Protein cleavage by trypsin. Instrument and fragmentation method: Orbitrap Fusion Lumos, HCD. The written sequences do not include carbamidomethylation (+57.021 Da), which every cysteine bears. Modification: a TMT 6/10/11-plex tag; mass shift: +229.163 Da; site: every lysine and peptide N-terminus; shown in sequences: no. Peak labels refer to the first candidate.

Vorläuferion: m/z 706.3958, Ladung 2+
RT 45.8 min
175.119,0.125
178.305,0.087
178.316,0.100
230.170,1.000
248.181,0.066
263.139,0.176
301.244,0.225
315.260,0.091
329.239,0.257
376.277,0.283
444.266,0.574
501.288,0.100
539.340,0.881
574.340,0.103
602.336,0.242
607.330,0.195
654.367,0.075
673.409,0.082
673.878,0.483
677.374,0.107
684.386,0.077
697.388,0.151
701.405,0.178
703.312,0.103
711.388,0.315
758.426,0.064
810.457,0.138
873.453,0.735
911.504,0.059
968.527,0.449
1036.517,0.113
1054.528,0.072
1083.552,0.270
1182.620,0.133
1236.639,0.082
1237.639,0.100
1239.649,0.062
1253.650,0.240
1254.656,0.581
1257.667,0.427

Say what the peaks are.
376.277 is y1 +K, 539.340 is y2 +Y, 654.367 is y3 +D, 711.388 is y4 +G, 810.457 is y5 +V, 911.504 is y6 +T, 968.527 is y7 +G, 1083.552 is y8 +D, 329.239 is b1 +V, 444.266 is b2 +D, 501.288 is b3 +G, 602.336 is b4 +T, 701.405 is b5 +V, 758.426 is b6 +G, 873.453 is b7 +D, 1036.517 is b8 +Y, 301.244 is a1, 574.340 is a4, 673.409 is a5, 697.388 is parent-H2O++, 230.170 is tag ion

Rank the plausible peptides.
VDGTVGDYK, 99%

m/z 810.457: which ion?
m/z 810.457 represents y5, namely the last 5 residues (VGDYK), charge 1+.

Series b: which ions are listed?
b1, b2, b3, b4, b5, b6, b7 and b8.

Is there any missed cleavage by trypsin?
There are none.